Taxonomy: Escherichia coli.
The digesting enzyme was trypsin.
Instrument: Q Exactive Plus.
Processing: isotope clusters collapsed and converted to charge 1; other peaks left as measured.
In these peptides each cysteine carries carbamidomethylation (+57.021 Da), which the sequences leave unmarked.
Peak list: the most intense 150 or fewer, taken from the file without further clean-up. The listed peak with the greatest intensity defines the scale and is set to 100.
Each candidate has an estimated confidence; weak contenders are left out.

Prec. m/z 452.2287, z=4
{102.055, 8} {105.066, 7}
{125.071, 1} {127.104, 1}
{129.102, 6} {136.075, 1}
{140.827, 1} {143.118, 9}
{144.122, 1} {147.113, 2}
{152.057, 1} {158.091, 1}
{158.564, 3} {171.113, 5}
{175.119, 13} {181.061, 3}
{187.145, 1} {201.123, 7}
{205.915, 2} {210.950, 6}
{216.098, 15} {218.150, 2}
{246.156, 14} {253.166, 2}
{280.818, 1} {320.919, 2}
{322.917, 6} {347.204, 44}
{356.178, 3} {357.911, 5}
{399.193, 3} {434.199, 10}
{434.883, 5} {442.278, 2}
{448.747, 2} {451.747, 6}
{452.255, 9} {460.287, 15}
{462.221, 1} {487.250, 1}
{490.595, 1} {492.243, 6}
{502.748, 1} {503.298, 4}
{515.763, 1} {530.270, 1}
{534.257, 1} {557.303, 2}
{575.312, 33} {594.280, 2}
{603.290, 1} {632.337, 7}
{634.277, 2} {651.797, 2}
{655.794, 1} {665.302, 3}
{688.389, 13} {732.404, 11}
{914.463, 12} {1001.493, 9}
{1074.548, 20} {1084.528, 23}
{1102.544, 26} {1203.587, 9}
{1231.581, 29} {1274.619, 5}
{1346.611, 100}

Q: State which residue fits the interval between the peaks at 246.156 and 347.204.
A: Delta = 101.048; match: threonine (T) (residue mass 101.048).

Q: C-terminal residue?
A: The residue is arginine (R).

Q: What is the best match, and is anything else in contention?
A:
#1 LRMERGNGSTEDLTAR	0.99

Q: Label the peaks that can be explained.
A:
- 175.119: y1
- 246.156: y2
- 347.204: y3
- 460.287: y4
- 575.312: y5
- 201.123: b3^2
- 530.270: b4
- 914.463: b8
- 1001.493: b9
- 1102.544: b10
- 1231.581: b11
- 1346.611: b12
- 158.091: y1-NH3
- 442.278: y4-H2O
- 557.303: y5-H2O
- 253.166: b2-NH3
- 492.243: b9-H2O^2
- 1084.528: b10-H2O
- 665.302: b12-NH3^2
- 1074.548: a10
- 1203.587: a11
- 102.055: imm(E)